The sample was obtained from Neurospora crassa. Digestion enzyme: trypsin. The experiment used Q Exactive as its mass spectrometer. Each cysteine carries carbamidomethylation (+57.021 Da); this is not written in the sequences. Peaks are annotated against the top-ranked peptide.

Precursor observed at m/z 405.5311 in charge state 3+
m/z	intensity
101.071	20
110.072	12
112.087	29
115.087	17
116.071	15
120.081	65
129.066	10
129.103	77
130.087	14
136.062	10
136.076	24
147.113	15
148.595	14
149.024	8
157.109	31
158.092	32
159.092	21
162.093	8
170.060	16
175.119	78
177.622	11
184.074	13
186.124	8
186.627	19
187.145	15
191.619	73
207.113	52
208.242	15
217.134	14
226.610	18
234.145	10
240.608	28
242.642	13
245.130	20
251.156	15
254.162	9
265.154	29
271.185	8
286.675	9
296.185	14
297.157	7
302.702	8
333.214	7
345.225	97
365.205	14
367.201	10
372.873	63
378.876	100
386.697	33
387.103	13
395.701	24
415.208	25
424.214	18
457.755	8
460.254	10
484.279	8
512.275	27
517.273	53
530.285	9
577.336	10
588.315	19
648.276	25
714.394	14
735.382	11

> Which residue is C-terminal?
Arginine [R].

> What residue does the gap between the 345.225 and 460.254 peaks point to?
The interval measures 115.029 and matches aspartate (D), residue mass 115.027.

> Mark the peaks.
175.12,y1
345.23,y3
460.25,y4
517.27,y5
588.32,y6
735.38,y7
157.11,b2 2+
240.61,b3 2+
158.09,y1-NH3
296.19,b2-NH3
148.60,b2-NH3 2+
191.62,b3-H3PO4 2+
265.15,b4-H3PO4 2+
386.70,b7-H3PO4 2+
415.21,b8-H3PO4 2+
372.87,prec-H3PO4 3+
101.07,internal AG-CO
129.07,internal AG
112.09,imm. R-NH3
120.08,imm. F

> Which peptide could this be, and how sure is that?
RRS[+79.9663]FAGDGLR
P(correct): 99%